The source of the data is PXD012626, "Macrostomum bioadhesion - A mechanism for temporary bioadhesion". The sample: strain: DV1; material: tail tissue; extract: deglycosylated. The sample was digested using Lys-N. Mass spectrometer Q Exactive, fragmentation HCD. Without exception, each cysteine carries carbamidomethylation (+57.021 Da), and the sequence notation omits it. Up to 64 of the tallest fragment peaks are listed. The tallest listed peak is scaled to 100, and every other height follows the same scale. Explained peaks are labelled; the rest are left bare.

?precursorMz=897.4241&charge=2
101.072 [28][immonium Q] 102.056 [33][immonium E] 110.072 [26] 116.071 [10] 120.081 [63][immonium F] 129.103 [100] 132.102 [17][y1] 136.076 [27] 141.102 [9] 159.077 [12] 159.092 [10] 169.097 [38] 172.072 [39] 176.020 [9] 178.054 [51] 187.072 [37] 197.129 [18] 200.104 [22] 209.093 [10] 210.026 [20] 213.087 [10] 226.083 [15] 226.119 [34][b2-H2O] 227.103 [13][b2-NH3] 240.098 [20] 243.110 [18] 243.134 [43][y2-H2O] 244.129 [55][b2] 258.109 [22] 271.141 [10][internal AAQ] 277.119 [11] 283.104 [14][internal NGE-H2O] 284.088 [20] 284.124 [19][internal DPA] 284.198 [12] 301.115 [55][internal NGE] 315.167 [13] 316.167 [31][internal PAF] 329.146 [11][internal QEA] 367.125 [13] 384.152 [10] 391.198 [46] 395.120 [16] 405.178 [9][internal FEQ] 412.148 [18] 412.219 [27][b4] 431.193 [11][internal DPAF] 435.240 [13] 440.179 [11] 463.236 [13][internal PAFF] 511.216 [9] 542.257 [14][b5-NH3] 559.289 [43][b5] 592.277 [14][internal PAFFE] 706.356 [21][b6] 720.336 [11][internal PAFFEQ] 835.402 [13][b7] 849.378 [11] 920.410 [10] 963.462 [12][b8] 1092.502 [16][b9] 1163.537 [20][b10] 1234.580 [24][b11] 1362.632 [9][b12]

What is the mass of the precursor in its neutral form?
That works out to 1792.834 Da: (m/z − 1.00728) × 2.

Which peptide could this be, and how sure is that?
KDPAFFEQEAAQNGEL
ID confidence: 99%

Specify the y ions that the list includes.
y1.

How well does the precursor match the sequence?
Error +3.8 ppm vs. calculated m/z 897.4207.

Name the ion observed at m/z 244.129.
Ion b2 is the peak at m/z 244.129: the first 2 residues (KD), charge 1+.

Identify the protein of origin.
Cytochrome b-c1 complex subunit 8 (BOX15_Mlig031150g2, A0A267DRC9), residues 97 to 112 (other genes whose proteins hold it: 1).